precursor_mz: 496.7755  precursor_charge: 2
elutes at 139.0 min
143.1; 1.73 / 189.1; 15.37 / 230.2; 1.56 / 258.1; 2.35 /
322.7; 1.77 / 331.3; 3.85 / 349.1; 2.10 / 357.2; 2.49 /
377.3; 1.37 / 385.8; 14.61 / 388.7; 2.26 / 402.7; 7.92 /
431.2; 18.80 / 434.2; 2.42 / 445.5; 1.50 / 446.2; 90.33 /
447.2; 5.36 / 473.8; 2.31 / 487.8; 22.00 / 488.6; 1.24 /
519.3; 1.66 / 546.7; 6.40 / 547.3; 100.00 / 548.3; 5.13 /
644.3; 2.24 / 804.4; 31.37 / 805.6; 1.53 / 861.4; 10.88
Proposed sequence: [+229.1629]-FGLPC[+57.0215]GL
Confidence in the match: firm
Other contenders: n/a
Calculated mass: 991.5364 Da
Bond coverage: 6 of 6
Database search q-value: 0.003
Protein match: 60S ribosomal protein L5 (PAPYR_5505, A0ABQ8UHN3)
Organism: Paratrimastix pyriformis
Neutral mass: 991.536 Da
Peptide ends: one end was not made by the enzyme
Assignments: y2+ at 189.1; y3-H2O+ at 331.3; y3+ at 349.1; b1+ at 377.3; b2+ at 434.2; y4+ at 446.2; y4+ isotope at 447.2; precursor-H2O++ at 487.8; a3+ at 519.3; b3+ at 547.3; b3+ isotope at 548.3; b4+ at 644.3; b5+ at 804.4; b6+ at 861.4

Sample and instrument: The biological material was derived from Paratrimastix pyriformis. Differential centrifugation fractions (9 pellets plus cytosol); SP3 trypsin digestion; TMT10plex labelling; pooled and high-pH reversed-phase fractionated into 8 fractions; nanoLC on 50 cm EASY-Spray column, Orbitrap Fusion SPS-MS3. Experimental condition: material: cells; tmt channels: differential centrifugation subcellular fractions (LOPIT). The peptides result from digestion with trypsin. How were the spectra acquired? On Orbitrap Fusion, using CID. Fragment masses are of low resolution, good to about 0.5 m/z.